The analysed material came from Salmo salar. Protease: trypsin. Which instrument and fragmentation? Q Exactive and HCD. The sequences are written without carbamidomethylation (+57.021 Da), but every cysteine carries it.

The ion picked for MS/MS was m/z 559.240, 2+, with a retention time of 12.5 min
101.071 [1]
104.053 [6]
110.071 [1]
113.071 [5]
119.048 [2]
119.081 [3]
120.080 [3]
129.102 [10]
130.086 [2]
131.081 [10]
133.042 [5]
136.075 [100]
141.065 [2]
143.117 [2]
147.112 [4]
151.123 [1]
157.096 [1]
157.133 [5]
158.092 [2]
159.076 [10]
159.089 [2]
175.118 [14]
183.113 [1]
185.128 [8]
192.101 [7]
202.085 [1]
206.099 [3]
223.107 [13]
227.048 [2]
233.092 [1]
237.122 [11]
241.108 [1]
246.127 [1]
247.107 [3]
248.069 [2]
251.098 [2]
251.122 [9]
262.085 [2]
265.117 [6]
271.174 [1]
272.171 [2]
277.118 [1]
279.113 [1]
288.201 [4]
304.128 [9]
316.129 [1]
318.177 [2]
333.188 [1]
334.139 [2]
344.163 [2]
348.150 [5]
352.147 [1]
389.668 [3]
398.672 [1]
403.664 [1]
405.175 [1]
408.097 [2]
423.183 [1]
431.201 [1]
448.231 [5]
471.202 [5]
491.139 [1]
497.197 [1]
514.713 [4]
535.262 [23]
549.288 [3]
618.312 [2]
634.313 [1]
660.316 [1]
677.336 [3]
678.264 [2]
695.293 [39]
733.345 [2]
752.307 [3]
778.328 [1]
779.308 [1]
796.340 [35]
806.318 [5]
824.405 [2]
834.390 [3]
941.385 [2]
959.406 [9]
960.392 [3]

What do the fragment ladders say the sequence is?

Taking the precursor at m/z 559.240 with its charge of 2+, we get a neutral mass of 1116.465 Da.

y series (read from the C-terminus; start 19.018, water plus a proton):
y1 175.118: +156.100 = R
y2 288.201: +113.083 = L/I
y3 448.231: +160.030 = C(+57.02)
y4 535.262: +87.031 = S
y5 695.293: +160.031 = C(+57.02)
y6 796.340: +101.047 = T
y7 959.406: +163.066 = Y
Going from the last y ion to the whole peptide (MH+): 158.07 = tentatively A + S, or G + T, order unknown

The b ions, taken from the N-terminus, build up from a proton (1.007):
b2 159.076: +158.069 = tentatively A + S, or G + T, order unknown
b4 423.183: +264.107 = tentatively T + Y, order unknown

Result: [158.069 Da]YTCSCLR, incomplete where a mass is shown. Mass does not tell L from I, so L stands for either.

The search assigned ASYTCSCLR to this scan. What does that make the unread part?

AS accounts for the 158.069 gap (calc. 158.069).
The peptide's calculated mass is 1116.469 Da.

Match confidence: high
Peak assignments: a2+ = 131.081, Imm-C(cam) = 133.042, Imm-Y = 136.075, b2-H2O+ = 141.065, y1-NH3+ = 158.092, b2+ = 159.076, y1+ = 175.118, YT-CO internal = 237.122, YT-H2O internal = 247.107, CS internal = 248.069, TC internal = 262.085, YT internal = 265.117, y2-NH3+ = 271.174, y2+ = 288.201, b3-H2O+ = 304.128, SYT-H2O internal = 334.139, y5++ = 348.150, SYT internal = 352.147, y6-H2O++ = 389.668, y6++ = 398.672, b4-H2O+ = 405.175, CSC internal = 408.097, b4+ = 423.183, y3-NH3+ = 431.201, y3+ = 448.231, y7-H2O++ = 471.202, y8-H2O++ = 514.713, y4+ = 535.262, y5-NH3+ = 678.264, y5+ = 695.293, y6-H2O+ = 778.328, y6-NH3+ = 779.308, y6+ = 796.340, y7-H2O+ = 941.385, y7+ = 959.406